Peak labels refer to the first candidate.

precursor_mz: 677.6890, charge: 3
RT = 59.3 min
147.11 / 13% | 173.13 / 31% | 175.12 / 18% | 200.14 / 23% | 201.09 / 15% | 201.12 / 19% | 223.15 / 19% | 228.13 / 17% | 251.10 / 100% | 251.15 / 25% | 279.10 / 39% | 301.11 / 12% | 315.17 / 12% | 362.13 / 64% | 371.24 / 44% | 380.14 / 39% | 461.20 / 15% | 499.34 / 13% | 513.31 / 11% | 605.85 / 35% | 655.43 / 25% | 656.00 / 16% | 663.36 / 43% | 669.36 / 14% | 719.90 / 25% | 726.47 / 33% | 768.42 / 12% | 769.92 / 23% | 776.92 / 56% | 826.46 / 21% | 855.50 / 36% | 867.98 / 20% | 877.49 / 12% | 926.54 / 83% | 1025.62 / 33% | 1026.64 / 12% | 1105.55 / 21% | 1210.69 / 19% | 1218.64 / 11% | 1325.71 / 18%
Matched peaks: y1 +R = 175.12, y3 +PV = 371.24, y4 +K = 499.34, y6 +GV = 655.43, y7 +A = 726.47, y8 +E = 855.50, y9 +A = 926.54, y10 +V = 1025.62, y10^2+ = 513.31, y12 +GQ = 1210.69, y12^2+ = 605.85, y13 +D = 1325.71, y13^2+ = 663.36, y14^2+ +L = 719.90, y15^2+ +N = 776.92, y16^2+ +V = 826.46, b2 +DY = 279.10, b3 +T = 380.14, y15-17^2+ = 768.42, y17-18^2+ = 867.98, b3-18 = 362.13, b4-18 = 461.20, a2 = 251.10, int. TV-28 = 173.13, int. NL-28 = 200.14, int. AE = 201.09, int. TV = 201.12, int. NL = 228.13, int. DGQ = 301.11, int. TVN = 315.17
Sequences that fit: {"DYTVNLDGQVAEAGVKPVR": "almost certain, 99%"}
Mods: none; Elemental formula: C88H143N25O30; Calculated monoisotopic mass: 2030.0433 Da; Precursor error: +0.9 ppm; Bond coverage: 14 of 18; Protein match: Mediator of RNA polymerase II transcription subunit 26 (Med26, Q7TN02); Protein positions: 389-407; Order not shown by the fragments: D1-Y2, G8-Q9, G14-V15, P17-V18

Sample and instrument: Organism of origin: Mus musculus. Experimental condition: strain: NRAS-mutated mouse melanoma cells; material: cultured melanoma cells; medium: HAM F-12 with 10% fetal bovine serum; extract: anti-ARAF immunoprecipitation, on-bead tryptic digest. Digestion was done with trypsin. Acquisition details: instrument Q Exactive HF-X, fragmentation HCD.